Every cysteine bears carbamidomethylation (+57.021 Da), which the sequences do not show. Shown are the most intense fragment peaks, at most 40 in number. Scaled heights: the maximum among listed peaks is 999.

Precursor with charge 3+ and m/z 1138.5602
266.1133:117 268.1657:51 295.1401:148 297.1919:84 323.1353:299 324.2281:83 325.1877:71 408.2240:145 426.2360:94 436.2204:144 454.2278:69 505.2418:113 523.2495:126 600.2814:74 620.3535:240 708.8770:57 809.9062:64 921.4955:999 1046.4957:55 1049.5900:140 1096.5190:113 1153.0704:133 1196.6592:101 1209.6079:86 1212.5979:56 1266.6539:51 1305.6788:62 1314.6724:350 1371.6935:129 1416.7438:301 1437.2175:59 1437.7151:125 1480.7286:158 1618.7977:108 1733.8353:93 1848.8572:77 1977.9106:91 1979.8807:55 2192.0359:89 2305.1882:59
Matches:
* EGPGLSMNPLLLTLEDDSDGYFKPGFPYKGR	secure
PTMs: none
Molecular formula: C155H233N37O48S
Theoretical neutral mass: 3412.6649 Da
Precursor error: -1.8 ppm
Matched intensity: 86%
Order not shown by the fragments: E1-L5, P9-L10, T13-L14, S18-D19, G20-Y21, P24-F26, P27-R31
Marked peaks: 266.11: b3-H2O | 268.17: int PGL | 323.14: b4-H2O | 324.23: int PLL | 325.19: int NPL | 426.24: a5 | 436.22: b5-H2O | 454.23: b5 | 523.25: b6-H2O | 600.28: int PGLSMN | 620.35: y5 | 708.88: y12^2 | 809.91: y14^2 | 921.50: y8 | 1049.59: y9 | 1096.52: y19^2 | 1153.07: y20^2 | 1196.66: y10 | 1209.61: y21^2 | 1305.68: b13-H2O | 1314.67: y23^2 | 1371.69: y24^2 | 1416.74: y12 | 1437.22: y25^2 | 1437.72: y25^2 isotope | 1480.73: y26^2 | 1618.80: y14 | 1733.84: y15 | 1848.86: y16 | 1977.91: y17 | 2192.04: y19

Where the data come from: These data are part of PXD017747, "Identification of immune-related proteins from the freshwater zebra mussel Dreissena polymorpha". The sample derives from Dreissena polymorpha. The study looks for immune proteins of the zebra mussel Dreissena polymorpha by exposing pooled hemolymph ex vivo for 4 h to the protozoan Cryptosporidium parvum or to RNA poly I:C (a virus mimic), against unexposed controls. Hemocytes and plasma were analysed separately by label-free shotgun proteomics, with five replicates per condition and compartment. Proteolytic enzyme: trypsin. Data were collected on Q Exactive HF.